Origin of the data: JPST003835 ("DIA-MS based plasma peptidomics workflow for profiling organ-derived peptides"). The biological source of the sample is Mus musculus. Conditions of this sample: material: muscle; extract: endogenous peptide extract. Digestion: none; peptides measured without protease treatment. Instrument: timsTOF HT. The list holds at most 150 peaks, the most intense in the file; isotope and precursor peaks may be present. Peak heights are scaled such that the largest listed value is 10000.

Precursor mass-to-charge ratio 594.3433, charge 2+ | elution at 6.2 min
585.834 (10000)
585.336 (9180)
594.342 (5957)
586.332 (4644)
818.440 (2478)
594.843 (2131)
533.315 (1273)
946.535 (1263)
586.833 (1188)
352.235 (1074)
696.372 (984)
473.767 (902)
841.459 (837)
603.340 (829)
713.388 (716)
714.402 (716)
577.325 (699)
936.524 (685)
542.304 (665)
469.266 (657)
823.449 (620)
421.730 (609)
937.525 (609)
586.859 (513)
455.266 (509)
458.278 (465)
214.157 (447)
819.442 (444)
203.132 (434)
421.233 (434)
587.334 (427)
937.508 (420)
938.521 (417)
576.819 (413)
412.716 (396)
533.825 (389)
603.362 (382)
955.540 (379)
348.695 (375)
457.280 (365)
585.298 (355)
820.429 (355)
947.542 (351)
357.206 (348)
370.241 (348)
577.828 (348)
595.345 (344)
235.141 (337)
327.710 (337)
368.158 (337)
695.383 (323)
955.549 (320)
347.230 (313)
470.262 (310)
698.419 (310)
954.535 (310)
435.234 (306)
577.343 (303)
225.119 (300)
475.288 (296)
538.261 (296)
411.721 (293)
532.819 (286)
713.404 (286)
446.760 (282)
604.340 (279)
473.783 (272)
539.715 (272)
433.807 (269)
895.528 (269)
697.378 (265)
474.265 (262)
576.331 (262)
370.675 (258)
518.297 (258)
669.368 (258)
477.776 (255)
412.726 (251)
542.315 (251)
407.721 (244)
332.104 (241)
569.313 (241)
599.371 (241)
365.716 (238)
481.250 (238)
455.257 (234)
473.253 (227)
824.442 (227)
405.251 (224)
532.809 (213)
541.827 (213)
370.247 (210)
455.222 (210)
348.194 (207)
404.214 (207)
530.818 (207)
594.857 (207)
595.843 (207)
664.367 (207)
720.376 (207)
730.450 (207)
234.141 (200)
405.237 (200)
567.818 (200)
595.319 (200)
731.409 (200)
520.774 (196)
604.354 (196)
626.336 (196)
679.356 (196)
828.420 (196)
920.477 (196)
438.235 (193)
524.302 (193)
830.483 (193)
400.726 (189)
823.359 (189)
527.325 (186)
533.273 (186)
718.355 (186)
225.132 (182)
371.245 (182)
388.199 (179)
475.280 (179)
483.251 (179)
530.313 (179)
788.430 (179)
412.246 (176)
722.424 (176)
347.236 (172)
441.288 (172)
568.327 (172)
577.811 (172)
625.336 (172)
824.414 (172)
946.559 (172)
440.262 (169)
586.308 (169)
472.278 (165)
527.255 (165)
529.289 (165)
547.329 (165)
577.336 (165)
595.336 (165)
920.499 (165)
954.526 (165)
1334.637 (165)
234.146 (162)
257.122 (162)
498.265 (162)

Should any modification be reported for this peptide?
None.

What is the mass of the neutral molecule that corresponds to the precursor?
Taking the proton mass 1.00728 off the m/z and then multiplying by 2 gives 1186.672 Da.

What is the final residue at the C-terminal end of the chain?
That is serine (S).

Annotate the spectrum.
585.834 → precursor-NH3++
585.336 → b5
594.342 → precursor++
586.332 → precursor-NH3++ 13C
818.440 → y8
594.843 → precursor++ 13C
533.315 → b10-NH3++
946.535 → y9
586.833 → precursor-NH3++ 13C2
352.235 → b3-H2O
696.372 → b7-NH3
473.767 → y9++
841.459 → b8
603.340 → y6
713.388 → b7
936.524 → b9-H2O
469.266 → b9-NH3++
823.449 → b8-H2O
937.525 → b9-H2O 13C
214.157 → a2
819.442 → y8 13C
421.233 → b8++
587.334 → precursor-NH3++ 13C3
937.508 → b9-NH3
938.521 → b9-H2O 13C2
412.716 → b8-NH3++
348.695 → b7-NH3++
457.280 → b4
947.542 → y9 13C
357.206 → b7++
695.383 → b7-H2O
347.230 → y3
954.535 → b9
225.119 → b2-NH3
475.288 → y4
604.340 → y6 13C
697.378 → b7-NH3 13C
474.265 → y9++ 13C
477.776 → b9++
532.809 → b10-H2O++
541.827 → b10++
370.247 → b3
348.194 → b7-H2O++
530.818 → y10++ 13C
234.141 → y2
731.409 → y7
530.313 → y10++
625.336 → b6-NH3
824.414 → b8-NH3

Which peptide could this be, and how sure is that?
QLKSQGAQLKS
How sure: confident, 99%
Other candidates: none

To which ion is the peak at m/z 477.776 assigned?
m/z 477.776 represents b9++, namely the first 9 residues (QLKSQGAQL), charge 2+.

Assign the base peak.
m/z 585.834 is due to precursor-NH3++, that is, the whole peptide after loss of ammonia.

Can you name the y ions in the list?
y2, y3, y4, y6, y7, y8, y9 and y10.